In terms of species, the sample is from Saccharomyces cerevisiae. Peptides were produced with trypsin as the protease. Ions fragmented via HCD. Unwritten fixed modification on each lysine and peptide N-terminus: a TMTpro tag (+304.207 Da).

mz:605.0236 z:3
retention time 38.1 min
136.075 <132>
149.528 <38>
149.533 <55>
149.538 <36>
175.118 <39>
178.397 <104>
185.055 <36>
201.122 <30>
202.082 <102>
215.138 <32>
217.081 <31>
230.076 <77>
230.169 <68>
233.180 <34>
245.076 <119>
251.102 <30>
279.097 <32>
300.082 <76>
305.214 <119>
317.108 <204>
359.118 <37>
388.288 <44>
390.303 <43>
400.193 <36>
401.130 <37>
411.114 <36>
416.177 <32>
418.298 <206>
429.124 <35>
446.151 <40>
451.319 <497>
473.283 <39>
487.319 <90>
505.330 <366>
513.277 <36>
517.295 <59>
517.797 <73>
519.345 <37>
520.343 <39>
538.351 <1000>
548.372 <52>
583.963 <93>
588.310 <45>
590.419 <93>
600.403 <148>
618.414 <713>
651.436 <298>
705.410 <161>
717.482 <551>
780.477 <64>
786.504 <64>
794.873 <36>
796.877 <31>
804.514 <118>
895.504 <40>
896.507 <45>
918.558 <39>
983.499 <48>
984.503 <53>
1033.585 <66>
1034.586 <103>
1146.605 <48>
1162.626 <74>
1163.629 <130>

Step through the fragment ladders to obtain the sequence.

The precursor at m/z 605.0236 with charge 3+ has a neutral mass of 1812.049 Da.

y ladder, read from the C-terminal end, beginning with water plus a proton (19.018):
y1 451.319: +432.301 = K(+304.21)
y2 538.351: +87.032 = S
y3 651.436: +113.085 = L/I
y4 780.477: +129.041 = E
y5 895.504: +115.027 = D
End of the y ladder to MH+: 917.55 = a gap that this step does not resolve

b series, N-terminal end first, starting from the mass of a proton (1.007):
b1 418.298: +417.291 = L/I with the terminal +304.21
b2 505.330: +87.032 = S
b3 618.414: +113.084 = L/I
b4 717.482: +99.068 = V
b5 804.514: +87.032 = S
b6 918.558: +114.044 = N
b7 1033.585: +115.027 = D
b8 1162.626: +129.041 = E
Taking water and the last b ion from MH+ leaves 632.42 = a gap that this step does not resolve

Spectrum assigned to LSIVSNDELSK (calc. 1812.049 Da). Note that the steps do not separate L from I.

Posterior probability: 0.99
Fragment ions: 201.122 is int(SI); 202.082 is int(SN); 217.081 is int(DE-CO); 230.076 is int(ND); 245.076 is int(DE); 305.214 is tag ion; 317.108 is int(SND); 359.118 is int(NDE); 390.303 is a1; 416.177 is int(VSND); 418.298 is b1; 446.151 is int(SNDE); 451.319 is y1; 487.319 is b2-H2O; 505.330 is b2; 520.343 is y2-H2O; 538.351 is y2; 590.419 is a3; 600.403 is b3-H2O; 618.414 is b3; 651.436 is y3; 717.482 is b4; 780.477 is y4; 786.504 is b5-H2O; 804.514 is b5; 895.504 is y5; 896.507 is y5 M+1; 918.558 is b6; 1033.585 is b7; 1162.626 is b8